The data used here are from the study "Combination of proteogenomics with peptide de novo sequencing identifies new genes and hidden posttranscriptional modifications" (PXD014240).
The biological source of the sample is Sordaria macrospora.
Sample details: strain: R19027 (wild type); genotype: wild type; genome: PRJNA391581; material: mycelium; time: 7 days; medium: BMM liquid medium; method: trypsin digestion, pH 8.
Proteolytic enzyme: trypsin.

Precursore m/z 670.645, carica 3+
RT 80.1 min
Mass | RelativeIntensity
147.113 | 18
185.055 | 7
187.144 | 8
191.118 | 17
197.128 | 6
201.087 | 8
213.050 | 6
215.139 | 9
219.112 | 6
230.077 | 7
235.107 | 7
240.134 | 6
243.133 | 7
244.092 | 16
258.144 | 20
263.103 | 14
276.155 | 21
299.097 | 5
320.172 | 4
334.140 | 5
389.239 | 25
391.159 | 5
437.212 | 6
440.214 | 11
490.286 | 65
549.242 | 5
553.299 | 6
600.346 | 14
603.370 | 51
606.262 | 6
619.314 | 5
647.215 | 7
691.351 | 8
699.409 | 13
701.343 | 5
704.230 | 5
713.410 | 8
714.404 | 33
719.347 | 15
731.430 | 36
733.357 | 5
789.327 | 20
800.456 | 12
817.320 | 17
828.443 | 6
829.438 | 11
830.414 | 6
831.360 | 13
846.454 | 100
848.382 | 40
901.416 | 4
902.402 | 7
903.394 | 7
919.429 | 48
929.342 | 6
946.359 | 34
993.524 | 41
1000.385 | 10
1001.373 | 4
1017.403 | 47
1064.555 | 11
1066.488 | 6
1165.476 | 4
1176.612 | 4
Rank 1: DNS(+79.97)LHGLEAFDQLTLEK (confident)
Chemical formula: C84H133N22O33P; Calculated monoisotopic mass: 2008.9143 Da; Intensity explained: 83%; From protein: MEK1 (mek1, A0A8S8ZES9); Location: 182-198; Precursor neutral mass: 2008.913 Da; Stretches of unproven order: D1-N2, S3-H5, G6-L7
Fragment assignments:
147.113	y1
187.144	internal LT-CO
191.118	internal AF-CO
197.128	internal LT-H2O
201.087	internal EA
213.050	b2-NH3
215.139	internal LT
219.112	internal AF
230.077	b2
235.107	internal FD-CO
243.133	internal LE
244.092	internal DQ
258.144	y2-H2O
263.103	internal FD
276.155	y2
299.097	b3-H3PO4
334.140	internal AFD
389.239	y3
391.159	internal FDQ
437.212	internal HGLE
490.286	y4
549.242	b5-H3PO4
603.370	y5
606.262	b6-H3PO4
647.215	b5
714.404	y6-NH3
719.347	b7-H3PO4
731.430	y6
789.327	a7
817.320	b7
828.443	y7-H2O
846.454	y7
848.382	b8-H3PO4
919.429	b9-H3PO4
929.342	b8-NH3
946.359	b8
993.524	y8
1000.385	b9-NH3
1017.403	b9
1064.555	y9
1066.488	b10-H3PO4